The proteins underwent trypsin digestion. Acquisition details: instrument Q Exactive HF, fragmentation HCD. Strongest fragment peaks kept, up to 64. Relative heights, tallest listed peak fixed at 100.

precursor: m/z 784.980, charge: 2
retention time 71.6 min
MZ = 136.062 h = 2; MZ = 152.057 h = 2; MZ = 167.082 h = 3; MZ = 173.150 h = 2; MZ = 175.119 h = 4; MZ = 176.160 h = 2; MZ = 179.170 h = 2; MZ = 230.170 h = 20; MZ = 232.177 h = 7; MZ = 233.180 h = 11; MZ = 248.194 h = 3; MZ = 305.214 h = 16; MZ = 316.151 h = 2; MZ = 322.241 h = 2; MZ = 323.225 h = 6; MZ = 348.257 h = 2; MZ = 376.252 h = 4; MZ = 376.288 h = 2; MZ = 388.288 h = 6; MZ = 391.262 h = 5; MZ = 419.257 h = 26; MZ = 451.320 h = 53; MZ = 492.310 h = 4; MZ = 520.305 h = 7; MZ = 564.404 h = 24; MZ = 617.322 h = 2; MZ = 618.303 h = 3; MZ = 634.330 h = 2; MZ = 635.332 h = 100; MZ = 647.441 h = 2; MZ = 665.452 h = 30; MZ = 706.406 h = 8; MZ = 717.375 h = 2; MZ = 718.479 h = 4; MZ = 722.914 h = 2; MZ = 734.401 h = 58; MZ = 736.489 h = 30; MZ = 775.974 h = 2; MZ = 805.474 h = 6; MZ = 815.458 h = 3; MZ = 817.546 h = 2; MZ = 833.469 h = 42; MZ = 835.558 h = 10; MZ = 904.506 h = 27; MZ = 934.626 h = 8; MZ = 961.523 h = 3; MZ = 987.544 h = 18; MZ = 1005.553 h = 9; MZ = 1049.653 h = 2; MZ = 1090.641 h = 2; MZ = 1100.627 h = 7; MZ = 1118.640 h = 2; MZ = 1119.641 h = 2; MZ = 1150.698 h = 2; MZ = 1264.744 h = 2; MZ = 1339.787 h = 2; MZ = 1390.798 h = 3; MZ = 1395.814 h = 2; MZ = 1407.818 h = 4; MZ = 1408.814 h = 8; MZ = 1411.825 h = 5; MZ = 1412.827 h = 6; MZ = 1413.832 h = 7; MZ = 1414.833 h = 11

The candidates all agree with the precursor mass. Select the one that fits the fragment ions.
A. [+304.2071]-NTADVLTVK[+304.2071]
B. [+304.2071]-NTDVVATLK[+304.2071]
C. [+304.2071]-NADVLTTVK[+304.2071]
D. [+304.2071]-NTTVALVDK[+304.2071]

B: [+304.2071]-NTDVVATLK[+304.2071]. A count of matched b and y ions gives 6 for A, 16 for B, 4 for C and 6 for D.

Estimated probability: 99%
Assignments:
305.214	intact tag
316.151	int(TDV)
391.262	a1
419.257	b1
451.320	y1
492.310	a2
520.305	b2
564.404	y2
617.322	b3-H2O
618.303	b3-NH3
635.332	b3
647.441	y3-H2O
665.452	y3
706.406	a4
717.375	b4-NH3
718.479	y4-H2O
734.401	b4
736.489	y4
775.974	precursor-H2O^2
805.474	a5
815.458	b5-H2O
817.546	y5-H2O
833.469	b5
835.558	y5
904.506	b6
934.626	y6
987.544	b7-H2O
1005.553	b7
1049.653	y7
1090.641	a8
1100.627	b8-H2O
1118.640	b8
1119.641	b8 isotope
1150.698	y8